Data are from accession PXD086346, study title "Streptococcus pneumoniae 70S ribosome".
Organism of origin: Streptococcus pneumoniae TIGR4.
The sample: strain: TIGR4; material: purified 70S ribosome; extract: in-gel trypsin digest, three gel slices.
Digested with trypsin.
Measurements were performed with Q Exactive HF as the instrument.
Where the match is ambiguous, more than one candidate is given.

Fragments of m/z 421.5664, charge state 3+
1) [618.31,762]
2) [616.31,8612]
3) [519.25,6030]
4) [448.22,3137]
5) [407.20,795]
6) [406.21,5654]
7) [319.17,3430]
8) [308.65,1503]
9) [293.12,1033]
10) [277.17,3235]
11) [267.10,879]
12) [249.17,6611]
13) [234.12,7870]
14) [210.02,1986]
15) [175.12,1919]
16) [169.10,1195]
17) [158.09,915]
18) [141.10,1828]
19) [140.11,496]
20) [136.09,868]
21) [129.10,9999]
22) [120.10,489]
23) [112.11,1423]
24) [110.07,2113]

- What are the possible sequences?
  #1 (+26.02)-LHELKPAEGSR (0.90)

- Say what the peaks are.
  110.07 H immonium, 112.11 a1+, 140.11 b1+, 141.10 PA-CO internal, 158.09 y1-NH3+, 169.10 PA internal, 175.12 y1+, 249.17 a2+, 277.17 b2+, 308.65 y6++, 319.17 y3+, 406.21 b3+, 448.22 y4+, 519.25 y5+, 616.31 y6+

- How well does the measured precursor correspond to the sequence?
  Compared with the calculated m/z (421.5666), the error amounts to -0.4 ppm.

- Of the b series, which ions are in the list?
  b1, b2 and b3.

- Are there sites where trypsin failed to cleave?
  No.

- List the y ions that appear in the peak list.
  y1, y3, y4, y5 and y6.